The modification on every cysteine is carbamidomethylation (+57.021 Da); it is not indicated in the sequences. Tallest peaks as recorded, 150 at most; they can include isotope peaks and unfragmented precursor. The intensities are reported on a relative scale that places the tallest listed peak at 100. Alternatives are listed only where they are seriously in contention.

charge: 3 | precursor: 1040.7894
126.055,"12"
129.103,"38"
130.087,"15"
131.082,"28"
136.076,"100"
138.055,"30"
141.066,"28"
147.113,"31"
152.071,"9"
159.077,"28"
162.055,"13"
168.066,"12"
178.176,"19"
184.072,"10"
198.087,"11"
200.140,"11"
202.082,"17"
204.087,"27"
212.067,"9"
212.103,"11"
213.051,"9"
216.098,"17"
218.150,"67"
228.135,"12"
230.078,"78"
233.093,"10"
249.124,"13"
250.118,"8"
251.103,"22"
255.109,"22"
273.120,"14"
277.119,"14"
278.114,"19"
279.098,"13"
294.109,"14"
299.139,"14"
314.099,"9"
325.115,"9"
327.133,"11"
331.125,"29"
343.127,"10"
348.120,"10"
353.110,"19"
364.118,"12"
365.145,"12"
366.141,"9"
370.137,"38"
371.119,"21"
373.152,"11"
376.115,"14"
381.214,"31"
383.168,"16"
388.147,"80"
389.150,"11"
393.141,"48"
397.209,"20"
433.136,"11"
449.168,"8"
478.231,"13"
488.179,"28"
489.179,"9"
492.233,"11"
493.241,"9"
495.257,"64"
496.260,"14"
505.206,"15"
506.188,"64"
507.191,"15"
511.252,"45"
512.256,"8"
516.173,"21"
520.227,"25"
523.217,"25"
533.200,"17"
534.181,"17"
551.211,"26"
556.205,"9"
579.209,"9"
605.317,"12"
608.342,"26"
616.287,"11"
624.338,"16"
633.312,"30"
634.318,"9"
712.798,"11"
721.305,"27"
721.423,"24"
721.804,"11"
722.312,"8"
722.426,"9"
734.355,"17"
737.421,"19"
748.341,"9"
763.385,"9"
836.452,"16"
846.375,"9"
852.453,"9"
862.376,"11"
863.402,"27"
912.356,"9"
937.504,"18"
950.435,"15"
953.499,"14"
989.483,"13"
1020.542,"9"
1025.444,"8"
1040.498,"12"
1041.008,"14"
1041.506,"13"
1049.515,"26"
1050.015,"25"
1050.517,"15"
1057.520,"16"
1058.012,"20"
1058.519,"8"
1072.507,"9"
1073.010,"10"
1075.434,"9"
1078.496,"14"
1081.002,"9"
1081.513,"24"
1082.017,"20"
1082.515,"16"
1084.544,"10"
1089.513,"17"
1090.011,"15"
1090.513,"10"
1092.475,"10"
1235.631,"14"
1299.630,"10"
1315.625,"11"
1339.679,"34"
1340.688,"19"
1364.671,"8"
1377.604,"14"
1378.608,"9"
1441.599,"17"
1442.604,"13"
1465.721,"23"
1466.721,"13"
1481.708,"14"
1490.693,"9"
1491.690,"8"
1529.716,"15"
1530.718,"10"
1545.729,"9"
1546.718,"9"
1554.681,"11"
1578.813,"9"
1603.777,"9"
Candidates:
- GTNDYYNDPNGNHLTESQM[Dioxidation]TDLINYAK - 90%
Intensity explained: 40% | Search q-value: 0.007 | Precursor neutral mass: 3119.346 Da | Stretches of unproven order: G1-T2, Y6-D8, P9-E16, S17-M19
Explained peaks:
ion	m/z
y1-H2O	129.10
y1-NH3	130.09
a2	131.08
immonium Y	136.08
b2-H2O	141.07
y1	147.11
b2	159.08
y2-H2O	200.14
y2	218.15
b3-H2O	255.11
b3	273.12
internal NDP	327.13
internal TND	331.13
b4-H2O	370.14
b4-NH3	371.12
y3	381.21
internal PNGN	383.17
b4	388.15
b4 isotope	389.15
internal NDY	393.14
y4-NH3	478.23
y4	495.26
y4 isotope	496.26
internal PNGNH	520.23
a5	523.22
b5-H2O	533.20
b5-NH3	534.18
b5	551.21
internal NDYY	556.21
y5	608.34
internal PNGNHL	633.31
internal PNGNHL isotope	634.32
y6	721.42
y6 isotope	722.43
y7	836.45
y8	937.50
y19-NH3^2+	1081.00
y19^2+	1089.51
y19^2+ isotope	1090.01
y19^2+ 2nd isotope	1090.51
y11	1315.63

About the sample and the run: Digested with trypsin. Measured on Orbitrap Fusion Lumos (HCD).